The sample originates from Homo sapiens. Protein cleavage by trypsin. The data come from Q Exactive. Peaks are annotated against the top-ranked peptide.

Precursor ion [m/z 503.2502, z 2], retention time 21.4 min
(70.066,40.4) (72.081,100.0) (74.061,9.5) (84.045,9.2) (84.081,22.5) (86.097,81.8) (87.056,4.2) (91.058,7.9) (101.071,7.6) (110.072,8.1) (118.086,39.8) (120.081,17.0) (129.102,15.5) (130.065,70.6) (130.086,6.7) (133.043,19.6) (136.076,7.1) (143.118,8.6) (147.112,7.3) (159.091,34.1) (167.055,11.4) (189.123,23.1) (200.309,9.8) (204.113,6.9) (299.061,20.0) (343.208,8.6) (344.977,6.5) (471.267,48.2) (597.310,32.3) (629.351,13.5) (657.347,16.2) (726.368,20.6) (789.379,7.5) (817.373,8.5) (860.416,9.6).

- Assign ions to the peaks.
  72.081 = immonium V; 84.045 = immonium Q-NH3; 101.071 = immonium Q; 118.086 = y1; 133.043 = immonium C(cam); 159.091 = immonium W; 189.123 = y2; 343.208 = b3; 471.267 = b4; 629.351 = a5; 657.347 = b5; 789.379 = a6; 817.373 = b6

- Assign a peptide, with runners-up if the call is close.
  RSVQWC[+57.0215]AV
Estimated probability: 98%